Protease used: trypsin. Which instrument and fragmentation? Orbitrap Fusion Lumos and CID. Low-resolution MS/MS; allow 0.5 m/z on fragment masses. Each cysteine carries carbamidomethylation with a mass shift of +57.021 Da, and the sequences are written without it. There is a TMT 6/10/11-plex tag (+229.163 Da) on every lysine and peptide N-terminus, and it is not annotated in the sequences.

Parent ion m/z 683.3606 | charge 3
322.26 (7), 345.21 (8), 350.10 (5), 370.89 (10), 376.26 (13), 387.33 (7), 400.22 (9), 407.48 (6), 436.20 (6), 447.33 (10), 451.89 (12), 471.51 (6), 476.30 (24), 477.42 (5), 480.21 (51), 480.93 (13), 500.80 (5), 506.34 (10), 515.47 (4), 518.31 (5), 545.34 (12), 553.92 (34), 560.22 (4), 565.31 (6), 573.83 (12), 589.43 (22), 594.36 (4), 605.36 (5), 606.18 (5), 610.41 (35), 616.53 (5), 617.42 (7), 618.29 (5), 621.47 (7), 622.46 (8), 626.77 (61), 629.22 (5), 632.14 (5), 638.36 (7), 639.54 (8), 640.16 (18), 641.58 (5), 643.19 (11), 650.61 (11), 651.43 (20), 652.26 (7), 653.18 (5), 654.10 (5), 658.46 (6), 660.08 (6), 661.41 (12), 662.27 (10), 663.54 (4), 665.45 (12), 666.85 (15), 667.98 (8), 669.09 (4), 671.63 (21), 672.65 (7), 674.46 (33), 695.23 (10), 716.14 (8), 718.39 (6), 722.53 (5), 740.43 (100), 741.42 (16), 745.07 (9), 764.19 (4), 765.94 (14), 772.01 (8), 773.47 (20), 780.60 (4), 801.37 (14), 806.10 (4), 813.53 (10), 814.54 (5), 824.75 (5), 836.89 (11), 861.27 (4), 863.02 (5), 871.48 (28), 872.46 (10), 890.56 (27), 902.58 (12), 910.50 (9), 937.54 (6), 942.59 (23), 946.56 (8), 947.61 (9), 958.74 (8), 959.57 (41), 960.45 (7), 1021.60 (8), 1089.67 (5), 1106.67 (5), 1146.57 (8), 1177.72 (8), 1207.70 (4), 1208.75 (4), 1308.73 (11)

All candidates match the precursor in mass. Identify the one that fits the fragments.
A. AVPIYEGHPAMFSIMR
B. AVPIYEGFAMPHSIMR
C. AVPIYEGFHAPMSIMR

B

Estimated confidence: 99%
Labelled peaks:
370.89	y_6 2+
400.22	b_2
480.21	y_12 3+ or b_7 2+
506.34	y_4
553.92	b_8 2+
573.83	y_10 2+
589.43	b_9 2+
610.41	b_4
638.36	y_11 2+
740.43	y_6
741.42	y_6 iso1
772.01	b_12 2+
773.47	b_5
871.48	y_7
872.46	y_7 iso1
902.58	b_6
937.54	b_15 2+
942.59	y_8
959.57	b_7
960.45	b_7 iso1
1089.67	y_9
1106.67	b_8
1146.57	y_10
1177.72	b_9
1308.73	b_10